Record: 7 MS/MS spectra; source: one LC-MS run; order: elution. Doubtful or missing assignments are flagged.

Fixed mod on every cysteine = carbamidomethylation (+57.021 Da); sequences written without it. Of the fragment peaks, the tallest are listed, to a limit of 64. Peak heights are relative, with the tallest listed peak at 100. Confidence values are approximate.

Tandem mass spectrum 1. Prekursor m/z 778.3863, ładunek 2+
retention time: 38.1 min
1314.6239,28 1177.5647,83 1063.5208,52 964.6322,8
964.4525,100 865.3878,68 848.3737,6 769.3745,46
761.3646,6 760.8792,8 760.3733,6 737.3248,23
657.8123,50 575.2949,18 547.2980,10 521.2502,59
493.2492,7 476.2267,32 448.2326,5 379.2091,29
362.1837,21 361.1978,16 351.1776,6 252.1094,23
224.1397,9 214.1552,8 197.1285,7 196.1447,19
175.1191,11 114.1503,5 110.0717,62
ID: QLHNVVQTDAGSMR (high, 99%)
Cleavages seen: 8 of 13
Order not shown by the fragments: Q1-L2, T8-D9, A10-M13
Fragment ions: y1 (175.1191); y5 (521.2502); y7 (737.3248); y8 (865.3878); y9 (964.4525); y10 (1063.5208); y11 (1177.5647); y12 (1314.6239); y12^2 (657.8123); b3 (379.2091); b4 (493.2492); b2-H2O (224.1397); b3-H2O (361.1978); b3-NH3 (362.1837); b4-NH3 (476.2267); b5-NH3 (575.2949); a2 (214.1552); precursor-H2O^2 (769.3745); HN internal (252.1094); HNV internal (351.1776); H immonium (110.0717)

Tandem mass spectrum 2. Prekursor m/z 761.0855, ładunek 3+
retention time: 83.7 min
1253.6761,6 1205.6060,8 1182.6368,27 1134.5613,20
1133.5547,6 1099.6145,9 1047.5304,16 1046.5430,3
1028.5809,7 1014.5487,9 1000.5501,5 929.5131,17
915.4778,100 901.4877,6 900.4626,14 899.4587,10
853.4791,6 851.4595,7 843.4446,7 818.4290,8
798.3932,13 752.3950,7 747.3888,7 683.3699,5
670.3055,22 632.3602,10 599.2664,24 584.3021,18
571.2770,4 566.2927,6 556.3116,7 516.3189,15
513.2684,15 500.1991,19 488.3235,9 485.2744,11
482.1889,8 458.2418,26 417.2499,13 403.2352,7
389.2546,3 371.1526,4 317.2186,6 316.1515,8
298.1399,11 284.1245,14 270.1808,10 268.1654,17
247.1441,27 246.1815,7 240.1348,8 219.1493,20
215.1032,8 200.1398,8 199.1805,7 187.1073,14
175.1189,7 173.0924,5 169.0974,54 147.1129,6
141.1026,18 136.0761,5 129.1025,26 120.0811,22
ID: VFVGLPTTGGVAPAVPADSEVAKV (high, 99%)
Cleavages seen: 13 of 23
Order not shown by the fragments: V1-F2, V3-G4, P6-G10, P13-A14, S19-V21, K23-V24
Fragment ions: y2 (246.1815); y3 (317.2186); y6 (632.3602); y7 (747.3888); y8 (818.4290); y9 (915.4778); y9^2 (458.2418); y10 (1014.5487); y12 (1182.6368); y13 (1253.6761); b2 (247.1441); b4 (403.2352); b5 (516.3189); b10 (929.5131); b11 (1028.5809); b12 (1099.6145); a2 (219.1493); a5 (488.3235); APA internal (240.1348); GLP internal (268.1654); VGL internal (270.1808); PAD internal (284.1245); SEV-H2O internal (298.1399); SEV internal (316.1515); FVGL internal (417.2499); PADSE internal (500.1991); PTTGGV internal (513.2684); PADSEV internal (599.2664); F immonium (120.0811)

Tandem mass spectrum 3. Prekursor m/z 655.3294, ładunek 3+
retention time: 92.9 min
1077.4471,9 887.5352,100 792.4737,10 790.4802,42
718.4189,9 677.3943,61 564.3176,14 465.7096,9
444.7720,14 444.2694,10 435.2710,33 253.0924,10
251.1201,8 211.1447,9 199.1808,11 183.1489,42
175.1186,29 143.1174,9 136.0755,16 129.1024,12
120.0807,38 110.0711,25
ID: MFHDKESMAPLLEFLR (fairly high, 90%)
Cleavages seen: 6 of 15
Order not shown by the fragments: M1-A9, F14-L15
Fragment ions: y1 (175.1186); y3 (435.2710); y4 (564.3176); y5 (677.3943); y6 (790.4802); y7 (887.5352); y7^2 (444.2694); b9 (1077.4471); a2 (251.1201); PL-CO internal (183.1489); PL internal (211.1447); HD internal (253.0924); H immonium (110.0711); F immonium (120.0807)

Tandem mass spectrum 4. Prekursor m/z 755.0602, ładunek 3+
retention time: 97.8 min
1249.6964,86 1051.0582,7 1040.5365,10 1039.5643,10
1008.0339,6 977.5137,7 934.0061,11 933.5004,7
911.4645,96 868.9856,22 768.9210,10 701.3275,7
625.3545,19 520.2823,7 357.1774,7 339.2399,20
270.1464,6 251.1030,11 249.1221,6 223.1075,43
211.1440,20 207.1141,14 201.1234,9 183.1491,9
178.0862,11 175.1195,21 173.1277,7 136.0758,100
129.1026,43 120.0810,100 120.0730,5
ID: YSFESLSSLPLKPLYFTDR (high, 99%)
Cleavages seen: 9 of 18
Order not shown by the fragments: Y1-S2, S5-L6, S7-L9, P10-L11, P13-L14, Y15-D18
Fragment ions: y1 (175.1195); y5 (701.3275); y7 (911.4645); y8 (1039.5643); y8^2 (520.2823); y10 (1249.6964); y10^2 (625.3545); y13^2 (768.9210); y15^2 (868.9856); y16^2 (933.5004); b2 (251.1030); a2 (223.1075); SL-CO internal (173.1277); LP-CO internal (183.1491); SL internal (201.1234); LP internal (211.1440); FT internal (249.1221); PLK internal (339.2399); F immonium (120.0810); Y immonium (136.0758); y16^2 13C (934.0061)

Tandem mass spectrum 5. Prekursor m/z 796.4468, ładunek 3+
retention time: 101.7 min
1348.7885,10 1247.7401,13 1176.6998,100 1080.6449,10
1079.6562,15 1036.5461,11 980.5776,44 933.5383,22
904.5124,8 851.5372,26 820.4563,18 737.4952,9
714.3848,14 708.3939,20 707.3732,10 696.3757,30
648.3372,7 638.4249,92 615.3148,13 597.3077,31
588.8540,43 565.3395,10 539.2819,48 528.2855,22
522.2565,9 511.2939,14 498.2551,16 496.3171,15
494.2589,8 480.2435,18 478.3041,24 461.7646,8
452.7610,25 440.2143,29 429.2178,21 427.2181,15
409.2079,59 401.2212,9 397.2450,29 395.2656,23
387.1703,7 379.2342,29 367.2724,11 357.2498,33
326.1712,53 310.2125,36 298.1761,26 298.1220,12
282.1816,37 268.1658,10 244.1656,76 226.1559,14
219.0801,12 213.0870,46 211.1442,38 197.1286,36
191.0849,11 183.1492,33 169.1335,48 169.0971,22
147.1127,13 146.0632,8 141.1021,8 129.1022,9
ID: MSPIVSVPDITAPVENVPAILPK (high, 99%)
Cleavages seen: 16 of 22
Order not shown by the fragments: M1-S2, P3-I4, P8-I10, P18-I20
Fragment ions: y1 (147.1127); y2 (244.1656); y3 (357.2498); y6 (638.4249); y7 (737.4952); y8 (851.5372); y9 (980.5776); y10 (1079.6562); y11 (1176.6998); y11^2 (588.8540); y12 (1247.7401); y13 (1348.7885); b2 (219.0801); b4 (429.2178); b5 (528.2855); b6 (615.3148); b7 (714.3848); y1-H2O (129.1022); y2-H2O (226.1559); b3-H2O (298.1220); b6-H2O (597.3077); b7-H2O (696.3757); a2 (191.0849); a4 (401.2212); AP-CO internal (141.1021); AP internal (169.0971); VP-CO internal (169.1335); PI-CO internal (183.1492); VP internal (197.1286); PI internal (211.1442); PD internal (213.0870); APV internal (268.1658); PAI internal (282.1816); SPI internal (298.1761); PIV internal (310.2125); PDI internal (326.1712); PAIL internal (395.2656); SPIV internal (397.2450); PDIT internal (427.2181); PVEN internal (440.2143); PIVSV internal (496.3171); PDITA internal (498.2551); PVENV internal (539.2819)

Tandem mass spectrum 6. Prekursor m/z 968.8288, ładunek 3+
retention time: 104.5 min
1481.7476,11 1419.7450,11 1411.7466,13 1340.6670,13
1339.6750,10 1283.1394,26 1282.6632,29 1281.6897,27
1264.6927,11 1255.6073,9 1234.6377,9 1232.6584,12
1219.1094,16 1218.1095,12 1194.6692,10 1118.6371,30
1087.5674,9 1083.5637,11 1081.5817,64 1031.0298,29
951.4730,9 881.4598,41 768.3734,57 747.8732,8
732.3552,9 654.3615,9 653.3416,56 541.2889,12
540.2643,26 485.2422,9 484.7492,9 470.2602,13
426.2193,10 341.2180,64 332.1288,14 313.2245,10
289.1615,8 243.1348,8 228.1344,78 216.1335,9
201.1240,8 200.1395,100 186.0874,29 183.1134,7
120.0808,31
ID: NLLEFDISKSEFAESLISLDLNHNR (high, 99%)
Cleavages seen: 15 of 24
Order not shown by the fragments: N1-L2, F5-D6, I7-A13, N24-R25
Fragment ions: y2 (289.1615); y3 (426.2193); y4 (540.2643); y5 (653.3416); y6 (768.3734); y7 (881.4598); y8^2 (484.7492); y9 (1081.5817); y9^2 (541.2889); y10 (1194.6692); y11 (1281.6897); y21^2 (1218.1095); b2 (228.1344); b3 (341.2180); b4 (470.2602); b6 (732.3552); b13^2 (747.8732); y8-NH3 (951.4730); a2 (200.1395); a3 (313.2245); IS-H2O internal (183.1134); IS internal (201.1240); SK internal (216.1335); LE internal (243.1348); F immonium (120.0808)

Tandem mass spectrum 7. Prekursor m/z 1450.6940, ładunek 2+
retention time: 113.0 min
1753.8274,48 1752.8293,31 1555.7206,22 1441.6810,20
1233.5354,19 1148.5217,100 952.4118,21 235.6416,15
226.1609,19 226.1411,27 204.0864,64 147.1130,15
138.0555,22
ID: AFEEYGFFQIINHGVPVDLMDEAMK (low, 60%); alternatively anything else (low, 40%)
Fragment ions: y1 (147.1130); y8 (952.4118); y10 (1148.5217); y13 (1441.6810); y14 (1555.7206); b15 (1752.8293); b15 13C (1753.8274)

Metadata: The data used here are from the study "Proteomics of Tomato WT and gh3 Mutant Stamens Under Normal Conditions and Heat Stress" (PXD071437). Sample source (organism): Solanum lycopersicum. The protein sample was treated with trypsin for digestion. Instrument | Q Exactive.